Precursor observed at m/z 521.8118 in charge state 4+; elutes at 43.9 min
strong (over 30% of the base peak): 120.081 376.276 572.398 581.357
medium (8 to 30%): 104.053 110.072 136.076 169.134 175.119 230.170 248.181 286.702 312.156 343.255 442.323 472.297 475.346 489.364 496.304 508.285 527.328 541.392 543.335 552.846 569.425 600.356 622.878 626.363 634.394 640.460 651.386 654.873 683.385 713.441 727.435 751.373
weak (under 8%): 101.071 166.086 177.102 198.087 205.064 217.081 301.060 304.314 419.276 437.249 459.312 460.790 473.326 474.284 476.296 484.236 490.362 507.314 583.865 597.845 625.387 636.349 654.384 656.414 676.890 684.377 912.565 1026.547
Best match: (+229.16)-K(+229.16)FGEAIGM(+15.99)GFPVK(+229.16)
Match confidence: 0.99
Competing matches: -
Monoisotopic mass: 2083.2109 Da
Error: +3.5 ppm
Explained intensity: 49%
Backbone bonds with an ion: 9 of 12
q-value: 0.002
Protein: General transcription factor II-I (Gtf2i, Q5U2Y1)
Location: 860-872
Observed mass: 2083.218 Da
What each peak is:
y(1)	376.276
y(2)	475.346
y(3)	572.398
y(3)²⁺	286.702
b(4)²⁺	460.790
b(5)²⁺	496.304
b(6)²⁺	552.846
b(7)²⁺	581.357
b(8)²⁺	654.873
b(9)²⁺	683.385
internal GM(+15.99)	205.064
M immonium	104.053
F immonium	120.081
tag ion	230.170

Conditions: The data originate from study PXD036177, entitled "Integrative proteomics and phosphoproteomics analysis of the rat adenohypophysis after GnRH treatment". The sample under study is from Rattus norvegicus. Sample conditions: material: adenohypophysis; multiplexed conditions: negative control and GnRH (gonadorelin) treated. Digestion protease: trypsin. MS2 spectra: HCD, acquired on Q Exactive HF.